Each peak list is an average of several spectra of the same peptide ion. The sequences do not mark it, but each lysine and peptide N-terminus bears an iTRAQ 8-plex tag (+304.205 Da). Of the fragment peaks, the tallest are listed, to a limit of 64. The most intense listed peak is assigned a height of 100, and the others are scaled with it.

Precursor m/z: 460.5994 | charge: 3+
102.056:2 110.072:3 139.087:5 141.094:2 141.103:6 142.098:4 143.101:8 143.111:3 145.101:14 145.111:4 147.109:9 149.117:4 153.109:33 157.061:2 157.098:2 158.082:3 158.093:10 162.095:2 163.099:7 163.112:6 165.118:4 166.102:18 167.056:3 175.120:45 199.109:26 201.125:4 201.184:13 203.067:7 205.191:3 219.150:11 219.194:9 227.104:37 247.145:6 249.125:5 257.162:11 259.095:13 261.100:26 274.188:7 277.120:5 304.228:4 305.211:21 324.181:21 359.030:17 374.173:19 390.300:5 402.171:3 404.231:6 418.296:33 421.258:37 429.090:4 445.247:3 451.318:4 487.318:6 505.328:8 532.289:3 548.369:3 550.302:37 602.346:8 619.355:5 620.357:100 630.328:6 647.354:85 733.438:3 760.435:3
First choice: ISDIPEFVR
Reliability: firm
Modified residues: only the fixed ones | Calculated mass: 1378.7763 Da | Matched intensity: 69% | Protein match: Aspartate ammonia-lyase (aspA, P0AC38) | Residues: 41-49 | Protein's organism: Escherichia coli
Peak identities: 175.120 [y1]; 274.188 [y2]; 421.258 [y3]; 550.302 [y4]; 647.354 [y5]; 324.181 [y5^2]; 760.435 [y6]; 418.296 [b1]; 505.328 [b2]; 620.357 [b3]; 733.438 [b4]; 158.093 [y1-NH3]; 257.162 [y2-NH3]; 404.231 [y3-NH3]; 532.289 [y4-H2O]; 630.328 [y5-NH3]; 487.318 [b2-H2O]; 602.346 [b3-H2O]; 390.300 [a1]; 199.109 [internal PE-CO]; 203.067 [internal SD]; 219.150 [internal FV-CO]; 227.104 [internal PE]; 247.145 [internal FV]; 249.125 [internal EF-CO]; 277.120 [internal EF]; 374.173 [internal PEF]; 102.056 [Imm-E]; 305.211 [cleaved tag]

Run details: Taxonomy: Escherichia coli. Fragment ions were generated by HCD.